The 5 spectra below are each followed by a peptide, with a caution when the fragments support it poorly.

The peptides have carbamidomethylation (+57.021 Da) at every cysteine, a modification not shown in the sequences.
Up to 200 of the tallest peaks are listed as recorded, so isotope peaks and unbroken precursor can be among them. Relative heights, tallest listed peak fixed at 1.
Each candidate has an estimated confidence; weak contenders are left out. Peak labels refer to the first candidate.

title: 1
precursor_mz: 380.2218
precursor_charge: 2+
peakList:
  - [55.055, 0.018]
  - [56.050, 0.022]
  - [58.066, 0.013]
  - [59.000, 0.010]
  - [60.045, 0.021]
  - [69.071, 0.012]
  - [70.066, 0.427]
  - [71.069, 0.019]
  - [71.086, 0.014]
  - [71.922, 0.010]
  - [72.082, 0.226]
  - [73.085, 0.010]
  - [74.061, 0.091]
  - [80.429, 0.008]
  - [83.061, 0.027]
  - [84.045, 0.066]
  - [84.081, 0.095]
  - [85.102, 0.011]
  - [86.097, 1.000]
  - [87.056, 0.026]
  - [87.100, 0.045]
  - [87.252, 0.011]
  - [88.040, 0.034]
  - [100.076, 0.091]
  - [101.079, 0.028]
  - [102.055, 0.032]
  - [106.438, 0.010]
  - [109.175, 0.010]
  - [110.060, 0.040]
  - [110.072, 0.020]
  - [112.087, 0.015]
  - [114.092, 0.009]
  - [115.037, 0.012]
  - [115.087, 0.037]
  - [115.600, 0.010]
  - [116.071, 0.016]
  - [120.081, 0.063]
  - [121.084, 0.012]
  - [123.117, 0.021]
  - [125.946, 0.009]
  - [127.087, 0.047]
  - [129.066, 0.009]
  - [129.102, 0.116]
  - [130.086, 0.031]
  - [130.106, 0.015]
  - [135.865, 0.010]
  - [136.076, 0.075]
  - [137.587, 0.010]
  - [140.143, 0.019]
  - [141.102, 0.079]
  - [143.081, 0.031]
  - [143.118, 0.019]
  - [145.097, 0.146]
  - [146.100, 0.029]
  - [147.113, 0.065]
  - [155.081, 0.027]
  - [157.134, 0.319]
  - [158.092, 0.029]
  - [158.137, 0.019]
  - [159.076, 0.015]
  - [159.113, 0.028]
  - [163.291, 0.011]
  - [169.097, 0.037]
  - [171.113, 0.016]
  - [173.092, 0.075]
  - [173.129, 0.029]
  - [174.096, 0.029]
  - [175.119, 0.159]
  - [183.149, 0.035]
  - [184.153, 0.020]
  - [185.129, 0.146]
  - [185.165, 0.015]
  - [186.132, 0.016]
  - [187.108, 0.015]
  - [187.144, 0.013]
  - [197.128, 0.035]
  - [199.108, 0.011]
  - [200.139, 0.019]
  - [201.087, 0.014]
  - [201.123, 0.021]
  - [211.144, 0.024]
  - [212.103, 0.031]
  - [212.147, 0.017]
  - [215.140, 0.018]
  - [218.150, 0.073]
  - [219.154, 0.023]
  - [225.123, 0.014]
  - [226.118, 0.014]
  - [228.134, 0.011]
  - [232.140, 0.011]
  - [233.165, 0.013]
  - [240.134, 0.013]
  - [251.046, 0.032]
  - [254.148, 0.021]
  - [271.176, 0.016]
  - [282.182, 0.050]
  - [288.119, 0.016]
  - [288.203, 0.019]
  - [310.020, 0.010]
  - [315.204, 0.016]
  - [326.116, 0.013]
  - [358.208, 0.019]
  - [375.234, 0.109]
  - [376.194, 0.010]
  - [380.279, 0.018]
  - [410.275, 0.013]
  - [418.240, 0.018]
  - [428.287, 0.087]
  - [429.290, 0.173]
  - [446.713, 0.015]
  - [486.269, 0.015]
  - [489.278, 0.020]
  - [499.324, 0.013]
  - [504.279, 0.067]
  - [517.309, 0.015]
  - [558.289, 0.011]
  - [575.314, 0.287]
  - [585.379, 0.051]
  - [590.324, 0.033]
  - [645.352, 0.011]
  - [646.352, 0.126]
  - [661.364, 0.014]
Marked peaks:
  60.045 S immonium
  84.045 E-H2O immonium
  86.097 L/I immonium
  87.100 L/I immonium M+1
  102.055 E immonium
  112.087 R-NH3 immonium
  115.087 AA-CO internal
  143.081 AA internal
  157.134 a2
  158.092 y1-NH3
  158.137 a2 M+1
  173.092 AE-CO internal
  173.129 SL-CO internal
  175.119 y1
  185.129 b2
  186.132 b2 M+1
  201.087 AE internal
  201.123 SL internal
  271.176 y2-NH3
  288.119 AES internal
  288.203 y2
  358.208 y3-NH3
  375.234 y3
  486.269 y4-H2O
  504.279 y4
  558.289 y5-NH3
  575.314 y5
  646.352 y6
Top candidate: LAAESLR
ID confidence: 50%
Other contenders: LAAESIR (50%)
The sequence fits with Ile and with Leu.

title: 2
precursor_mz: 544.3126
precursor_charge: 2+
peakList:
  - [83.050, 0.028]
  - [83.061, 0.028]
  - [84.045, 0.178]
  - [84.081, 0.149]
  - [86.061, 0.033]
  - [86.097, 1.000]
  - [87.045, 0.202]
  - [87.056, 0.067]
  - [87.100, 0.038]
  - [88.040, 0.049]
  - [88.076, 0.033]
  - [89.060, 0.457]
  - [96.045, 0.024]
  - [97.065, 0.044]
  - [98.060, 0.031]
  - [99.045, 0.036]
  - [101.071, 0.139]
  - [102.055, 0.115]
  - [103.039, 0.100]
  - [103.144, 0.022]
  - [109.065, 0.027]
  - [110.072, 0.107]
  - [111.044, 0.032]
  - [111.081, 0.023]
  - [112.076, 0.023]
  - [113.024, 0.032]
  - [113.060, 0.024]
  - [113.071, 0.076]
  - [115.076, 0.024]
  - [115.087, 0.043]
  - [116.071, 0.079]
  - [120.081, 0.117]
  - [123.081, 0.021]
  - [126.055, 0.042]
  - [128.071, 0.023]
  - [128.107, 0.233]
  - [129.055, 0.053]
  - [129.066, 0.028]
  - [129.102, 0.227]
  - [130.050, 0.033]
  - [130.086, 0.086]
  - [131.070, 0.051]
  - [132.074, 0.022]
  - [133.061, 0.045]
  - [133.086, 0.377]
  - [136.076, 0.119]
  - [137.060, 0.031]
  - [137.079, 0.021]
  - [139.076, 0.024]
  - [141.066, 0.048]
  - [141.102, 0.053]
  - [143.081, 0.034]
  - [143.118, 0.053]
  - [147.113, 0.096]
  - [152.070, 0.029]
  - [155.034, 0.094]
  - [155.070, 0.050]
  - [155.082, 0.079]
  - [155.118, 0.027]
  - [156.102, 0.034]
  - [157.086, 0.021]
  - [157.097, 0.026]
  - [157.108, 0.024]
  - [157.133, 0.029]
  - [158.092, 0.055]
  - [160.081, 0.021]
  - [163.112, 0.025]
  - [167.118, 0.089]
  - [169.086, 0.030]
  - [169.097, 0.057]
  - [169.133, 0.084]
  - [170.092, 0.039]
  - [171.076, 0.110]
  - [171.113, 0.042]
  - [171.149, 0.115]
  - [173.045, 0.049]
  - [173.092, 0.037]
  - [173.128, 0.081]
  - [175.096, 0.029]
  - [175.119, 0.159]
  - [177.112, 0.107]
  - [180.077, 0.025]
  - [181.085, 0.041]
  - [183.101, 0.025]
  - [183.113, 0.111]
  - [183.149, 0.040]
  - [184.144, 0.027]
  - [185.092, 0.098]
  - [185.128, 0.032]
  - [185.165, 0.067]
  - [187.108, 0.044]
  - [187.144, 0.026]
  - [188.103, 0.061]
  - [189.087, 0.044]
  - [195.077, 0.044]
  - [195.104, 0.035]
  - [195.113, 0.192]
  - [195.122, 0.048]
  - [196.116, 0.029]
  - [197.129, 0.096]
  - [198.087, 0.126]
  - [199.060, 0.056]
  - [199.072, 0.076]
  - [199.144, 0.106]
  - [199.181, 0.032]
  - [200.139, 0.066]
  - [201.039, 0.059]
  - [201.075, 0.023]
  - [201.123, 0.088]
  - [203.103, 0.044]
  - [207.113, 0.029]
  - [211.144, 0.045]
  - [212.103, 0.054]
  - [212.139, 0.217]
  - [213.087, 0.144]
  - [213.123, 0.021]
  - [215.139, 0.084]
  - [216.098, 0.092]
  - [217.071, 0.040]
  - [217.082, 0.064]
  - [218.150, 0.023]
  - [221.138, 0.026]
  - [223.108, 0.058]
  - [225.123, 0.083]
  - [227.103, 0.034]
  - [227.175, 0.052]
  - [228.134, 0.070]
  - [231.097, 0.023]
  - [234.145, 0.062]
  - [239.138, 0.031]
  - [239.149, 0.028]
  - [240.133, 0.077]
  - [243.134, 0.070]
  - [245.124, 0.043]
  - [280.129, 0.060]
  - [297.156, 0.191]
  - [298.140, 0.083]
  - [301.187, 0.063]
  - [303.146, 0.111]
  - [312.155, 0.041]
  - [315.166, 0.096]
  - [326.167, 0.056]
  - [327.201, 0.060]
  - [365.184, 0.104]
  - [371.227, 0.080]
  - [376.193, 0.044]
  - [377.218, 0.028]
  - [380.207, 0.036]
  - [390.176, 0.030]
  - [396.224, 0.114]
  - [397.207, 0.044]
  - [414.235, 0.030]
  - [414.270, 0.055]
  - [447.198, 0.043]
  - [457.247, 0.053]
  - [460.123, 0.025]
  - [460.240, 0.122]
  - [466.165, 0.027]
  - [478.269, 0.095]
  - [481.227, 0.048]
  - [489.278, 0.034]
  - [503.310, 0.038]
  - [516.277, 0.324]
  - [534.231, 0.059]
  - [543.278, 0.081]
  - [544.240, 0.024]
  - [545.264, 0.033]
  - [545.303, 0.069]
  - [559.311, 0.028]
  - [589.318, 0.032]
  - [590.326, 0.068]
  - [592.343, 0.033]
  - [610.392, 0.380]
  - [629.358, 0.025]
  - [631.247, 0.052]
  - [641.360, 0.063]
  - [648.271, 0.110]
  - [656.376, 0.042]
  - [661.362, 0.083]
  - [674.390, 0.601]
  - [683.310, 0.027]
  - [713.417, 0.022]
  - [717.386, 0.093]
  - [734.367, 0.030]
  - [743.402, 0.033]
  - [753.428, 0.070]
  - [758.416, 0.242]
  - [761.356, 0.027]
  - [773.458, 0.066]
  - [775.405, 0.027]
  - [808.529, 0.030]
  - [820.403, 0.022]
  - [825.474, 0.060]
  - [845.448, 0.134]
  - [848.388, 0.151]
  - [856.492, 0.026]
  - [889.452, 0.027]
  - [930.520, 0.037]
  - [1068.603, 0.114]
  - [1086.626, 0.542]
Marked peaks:
  84.045 Q-NH3 immonium
  84.081 K-NH3 immonium
  86.097 L/I immonium
  87.100 L/I immonium M+1
  101.071 a1
  129.102 y1-H2O
  130.086 y1-NH3
  147.113 y1
  188.103 a2
  198.087 b2-H2O
  199.072 b2-NH3
  200.139 y2-H2O
  201.123 y2-NH3
  216.098 b2
  218.150 y2
  297.156 b3-H2O
  298.140 b3-NH3
  301.187 y3-CH4SO
  315.166 b3
  365.184 y3
  396.224 b4-H2O
  397.207 b4-NH3
  414.235 b4
  414.270 y4-CH4SO
  457.247 PVIM(ox) internal
  478.269 y4
  592.343 b6-H2O
  610.392 y6-CH4SO
  674.390 y6
  773.458 y7
  808.529 y8-CH4SO
Top candidate: QSVVPVIM(ox)AK
ID confidence: 99%
Other contenders: none close
Matched intensity: 29%
Bonds covered: 7 of 9
From protein: ESF1 homolog (Esf1, Q3V1V3)

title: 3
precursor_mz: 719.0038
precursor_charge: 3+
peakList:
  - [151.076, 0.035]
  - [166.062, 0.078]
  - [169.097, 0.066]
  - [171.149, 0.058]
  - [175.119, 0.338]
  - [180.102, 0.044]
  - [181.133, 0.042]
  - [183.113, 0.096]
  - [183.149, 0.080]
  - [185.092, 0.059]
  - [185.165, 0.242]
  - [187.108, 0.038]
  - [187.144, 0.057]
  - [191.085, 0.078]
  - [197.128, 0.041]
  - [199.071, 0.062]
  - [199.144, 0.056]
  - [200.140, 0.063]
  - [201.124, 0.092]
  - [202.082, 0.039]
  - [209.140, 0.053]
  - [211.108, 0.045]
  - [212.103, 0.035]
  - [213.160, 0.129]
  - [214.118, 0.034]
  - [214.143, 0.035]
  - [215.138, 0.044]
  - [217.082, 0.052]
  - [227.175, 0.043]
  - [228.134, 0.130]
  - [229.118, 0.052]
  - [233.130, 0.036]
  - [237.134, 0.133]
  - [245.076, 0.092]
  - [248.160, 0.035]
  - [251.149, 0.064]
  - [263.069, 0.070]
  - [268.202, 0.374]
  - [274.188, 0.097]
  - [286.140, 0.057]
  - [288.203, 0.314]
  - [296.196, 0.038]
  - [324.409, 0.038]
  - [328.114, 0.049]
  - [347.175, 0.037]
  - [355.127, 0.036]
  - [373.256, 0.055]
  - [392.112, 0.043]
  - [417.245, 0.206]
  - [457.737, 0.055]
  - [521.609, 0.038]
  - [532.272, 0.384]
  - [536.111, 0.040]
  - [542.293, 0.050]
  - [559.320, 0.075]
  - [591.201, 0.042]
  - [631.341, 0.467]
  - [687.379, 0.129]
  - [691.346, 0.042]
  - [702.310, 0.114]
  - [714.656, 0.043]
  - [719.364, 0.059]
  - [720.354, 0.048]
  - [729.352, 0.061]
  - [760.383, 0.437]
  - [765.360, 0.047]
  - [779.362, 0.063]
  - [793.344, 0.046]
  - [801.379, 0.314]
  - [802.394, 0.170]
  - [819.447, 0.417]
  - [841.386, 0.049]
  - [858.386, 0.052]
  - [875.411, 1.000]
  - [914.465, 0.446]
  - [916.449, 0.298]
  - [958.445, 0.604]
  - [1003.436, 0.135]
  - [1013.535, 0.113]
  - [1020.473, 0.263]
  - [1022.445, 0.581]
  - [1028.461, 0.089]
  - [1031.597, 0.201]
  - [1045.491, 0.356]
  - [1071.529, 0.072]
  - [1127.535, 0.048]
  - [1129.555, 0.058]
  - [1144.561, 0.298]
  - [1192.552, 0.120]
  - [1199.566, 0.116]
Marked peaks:
  175.119 y1
  200.140 a2
  211.108 b2-NH3
  228.134 b2
  288.203 y2
  392.112 M(ox)DE internal
  417.245 y3
  532.272 y4
  542.293 b5
  631.341 y5
  760.383 y6
  858.386 y7-NH3
  875.411 y7
  958.445 y8-CH4SO
  1020.473 b10
  1022.445 y8
  1071.529 y9-CH4SO
  1192.552 y10
Top candidate: INKGEYGNSGIM(ox)DEVDELR
ID confidence: 99%
Other contenders: none close
Matched intensity: 43%
Bonds covered: 12 of 18
From protein: Filamin A-interacting protein 1-like (Filip1l, Q6P6L0)

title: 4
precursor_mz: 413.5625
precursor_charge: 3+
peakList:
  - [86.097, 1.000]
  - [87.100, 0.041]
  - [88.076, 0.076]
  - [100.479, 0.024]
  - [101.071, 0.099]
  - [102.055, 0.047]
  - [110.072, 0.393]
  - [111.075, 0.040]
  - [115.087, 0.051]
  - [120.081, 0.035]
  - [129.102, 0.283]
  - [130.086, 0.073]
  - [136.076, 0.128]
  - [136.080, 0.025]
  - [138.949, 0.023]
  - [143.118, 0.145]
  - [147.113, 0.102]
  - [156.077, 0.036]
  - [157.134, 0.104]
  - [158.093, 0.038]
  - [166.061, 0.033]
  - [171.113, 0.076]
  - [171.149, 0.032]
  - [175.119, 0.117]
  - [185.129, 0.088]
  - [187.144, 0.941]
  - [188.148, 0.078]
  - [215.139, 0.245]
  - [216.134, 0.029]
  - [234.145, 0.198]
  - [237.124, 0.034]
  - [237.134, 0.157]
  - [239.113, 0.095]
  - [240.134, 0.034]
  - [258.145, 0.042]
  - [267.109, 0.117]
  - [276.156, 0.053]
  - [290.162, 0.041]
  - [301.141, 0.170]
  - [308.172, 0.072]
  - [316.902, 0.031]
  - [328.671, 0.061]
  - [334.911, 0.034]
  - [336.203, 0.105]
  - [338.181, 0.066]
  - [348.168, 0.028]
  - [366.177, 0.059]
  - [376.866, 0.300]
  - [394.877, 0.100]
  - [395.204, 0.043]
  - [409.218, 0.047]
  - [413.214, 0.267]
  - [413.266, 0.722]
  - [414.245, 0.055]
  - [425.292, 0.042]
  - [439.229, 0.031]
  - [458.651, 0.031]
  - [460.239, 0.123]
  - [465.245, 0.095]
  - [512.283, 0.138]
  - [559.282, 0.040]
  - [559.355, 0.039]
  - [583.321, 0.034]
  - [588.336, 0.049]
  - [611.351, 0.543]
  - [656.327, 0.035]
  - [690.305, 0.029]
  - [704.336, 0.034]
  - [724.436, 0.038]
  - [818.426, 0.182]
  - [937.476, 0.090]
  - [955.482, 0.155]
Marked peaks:
  86.097 L/I immonium
  87.100 L/I immonium M+1
  102.055 E immonium
  110.072 H immonium
  111.075 H immonium M+1
  129.102 y1-H2O
  130.086 y1-NH3
  147.113 y1
  157.134 a2
  185.129 b2
  216.134 y2-H2O
  234.145 y2
  308.172 AVH internal
  338.181 VHT internal
  409.218 AVHT internal
  460.239 y4
  588.336 y5
  818.426 y7
  937.476 y8-H2O
  955.482 y8
Top candidate: IAVHTEKPESK
ID confidence: 99%
Other contenders: none close
Matched intensity: 35%
Bonds covered: 7 of 10
From protein: Inactive tyrosine-protein kinase PEAK1 (Peak1, Q69Z38)

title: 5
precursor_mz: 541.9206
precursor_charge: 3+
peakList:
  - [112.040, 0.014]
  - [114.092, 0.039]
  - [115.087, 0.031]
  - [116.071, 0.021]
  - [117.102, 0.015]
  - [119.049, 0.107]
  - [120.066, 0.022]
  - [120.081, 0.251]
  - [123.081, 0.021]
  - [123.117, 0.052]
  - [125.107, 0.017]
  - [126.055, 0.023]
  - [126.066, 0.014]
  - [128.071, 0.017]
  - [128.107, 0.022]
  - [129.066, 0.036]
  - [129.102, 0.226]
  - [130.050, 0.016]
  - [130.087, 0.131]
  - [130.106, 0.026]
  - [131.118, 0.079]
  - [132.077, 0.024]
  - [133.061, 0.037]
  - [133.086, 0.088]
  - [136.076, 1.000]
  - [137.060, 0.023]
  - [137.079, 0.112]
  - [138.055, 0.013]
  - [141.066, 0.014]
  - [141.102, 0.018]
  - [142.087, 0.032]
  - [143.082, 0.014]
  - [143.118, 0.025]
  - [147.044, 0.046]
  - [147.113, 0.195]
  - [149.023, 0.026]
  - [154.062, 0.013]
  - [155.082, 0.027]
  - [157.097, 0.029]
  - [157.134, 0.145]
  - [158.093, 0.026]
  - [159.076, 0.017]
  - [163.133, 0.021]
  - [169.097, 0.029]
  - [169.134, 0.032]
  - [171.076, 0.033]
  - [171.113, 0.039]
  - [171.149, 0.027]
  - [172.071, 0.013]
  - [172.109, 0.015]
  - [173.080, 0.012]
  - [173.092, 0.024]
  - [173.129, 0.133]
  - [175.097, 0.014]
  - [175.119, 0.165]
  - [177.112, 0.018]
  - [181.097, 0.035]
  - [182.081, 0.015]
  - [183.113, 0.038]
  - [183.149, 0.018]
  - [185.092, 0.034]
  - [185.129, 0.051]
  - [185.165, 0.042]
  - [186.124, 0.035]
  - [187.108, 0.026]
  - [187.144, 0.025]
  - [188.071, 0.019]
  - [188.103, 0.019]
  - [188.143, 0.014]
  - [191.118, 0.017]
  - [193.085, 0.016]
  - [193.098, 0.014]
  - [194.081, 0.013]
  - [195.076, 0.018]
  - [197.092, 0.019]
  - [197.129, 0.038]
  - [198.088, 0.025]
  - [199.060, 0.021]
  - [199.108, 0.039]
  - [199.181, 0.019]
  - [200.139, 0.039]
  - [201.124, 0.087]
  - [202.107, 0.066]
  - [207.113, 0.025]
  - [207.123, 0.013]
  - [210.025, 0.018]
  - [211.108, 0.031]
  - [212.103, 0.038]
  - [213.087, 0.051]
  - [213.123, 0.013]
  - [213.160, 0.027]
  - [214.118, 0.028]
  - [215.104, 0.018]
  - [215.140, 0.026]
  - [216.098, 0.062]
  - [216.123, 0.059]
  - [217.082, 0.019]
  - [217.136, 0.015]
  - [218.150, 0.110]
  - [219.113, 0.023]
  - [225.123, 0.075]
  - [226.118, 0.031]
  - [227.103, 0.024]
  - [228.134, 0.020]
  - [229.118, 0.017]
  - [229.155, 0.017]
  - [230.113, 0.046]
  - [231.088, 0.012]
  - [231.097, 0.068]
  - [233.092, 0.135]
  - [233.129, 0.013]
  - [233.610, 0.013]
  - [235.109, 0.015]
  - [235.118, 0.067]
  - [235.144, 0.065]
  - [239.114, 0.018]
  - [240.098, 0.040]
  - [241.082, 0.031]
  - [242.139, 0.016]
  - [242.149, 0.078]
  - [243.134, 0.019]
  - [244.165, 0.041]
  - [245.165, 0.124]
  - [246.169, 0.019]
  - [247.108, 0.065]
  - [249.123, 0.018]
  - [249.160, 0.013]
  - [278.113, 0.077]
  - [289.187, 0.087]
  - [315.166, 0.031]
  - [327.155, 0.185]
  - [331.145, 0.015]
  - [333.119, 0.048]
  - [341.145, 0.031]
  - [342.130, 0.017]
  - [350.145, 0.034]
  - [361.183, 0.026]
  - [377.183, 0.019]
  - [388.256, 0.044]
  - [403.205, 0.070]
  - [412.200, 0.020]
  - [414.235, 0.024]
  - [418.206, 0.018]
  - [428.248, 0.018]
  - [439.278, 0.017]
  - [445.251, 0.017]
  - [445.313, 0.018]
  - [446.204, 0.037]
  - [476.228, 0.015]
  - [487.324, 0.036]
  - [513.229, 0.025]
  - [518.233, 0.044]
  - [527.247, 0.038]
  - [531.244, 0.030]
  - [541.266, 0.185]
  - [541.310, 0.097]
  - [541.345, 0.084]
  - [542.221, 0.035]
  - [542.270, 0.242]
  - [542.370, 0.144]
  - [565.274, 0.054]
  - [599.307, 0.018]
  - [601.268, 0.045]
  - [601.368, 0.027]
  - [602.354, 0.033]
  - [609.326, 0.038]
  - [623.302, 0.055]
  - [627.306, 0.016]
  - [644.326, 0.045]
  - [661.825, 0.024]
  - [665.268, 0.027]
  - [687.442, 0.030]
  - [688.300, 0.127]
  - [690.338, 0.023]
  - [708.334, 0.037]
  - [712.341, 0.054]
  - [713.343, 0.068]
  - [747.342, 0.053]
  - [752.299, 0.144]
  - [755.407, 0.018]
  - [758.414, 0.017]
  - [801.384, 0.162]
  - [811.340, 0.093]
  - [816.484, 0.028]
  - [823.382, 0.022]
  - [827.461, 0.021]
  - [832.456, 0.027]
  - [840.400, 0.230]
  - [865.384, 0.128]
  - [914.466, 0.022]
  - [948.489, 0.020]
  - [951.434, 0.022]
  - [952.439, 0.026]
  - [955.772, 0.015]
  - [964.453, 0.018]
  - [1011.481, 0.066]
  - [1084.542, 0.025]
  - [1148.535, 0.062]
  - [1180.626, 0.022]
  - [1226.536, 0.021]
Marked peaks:
  120.081 F immonium
  129.102 y1-H2O
  130.087 y1-NH3
  130.106 y1-H2O M+1
  136.076 Y immonium
  137.079 Y immonium M+1
  147.113 y1
  200.139 y2-H2O
  201.124 y2-NH3
  218.150 y2
  242.149 VAA internal
  244.165 y5(2+)
  278.113 b2
  289.187 y3
  350.145 PHD internal
  388.256 y4
  487.324 y5
  602.354 y6
  623.302 y11(2+)
  811.340 b7-CH4SO
  832.456 y8-CH4SO
  1011.481 y9
  1084.542 y10-CH4SO
  1148.535 y10
Top candidate: YNTPHDM(ox)FDVVAAK
ID confidence: 99%
Other contenders: none close
Matched intensity: 29%
Bonds covered: 10 of 13
From protein: Nebulin (Neb, A0A571BF58)

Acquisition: The study covers Homo sapiens and Mus musculus. C2 myotube lysate incubated with Ni-NTA beads carrying His-tagged FLNc d1-3 or d18-21; elution in Laemmli buffer, SDS-PAGE, one band per lane, in-gel tryptic digest; nano-LC (µPAC C18, 1 h gradient) on Q Exactive Plus, HCD. Digestion: trypsin. Fragments with a clear isotope pattern were recalculated as singly charged ions.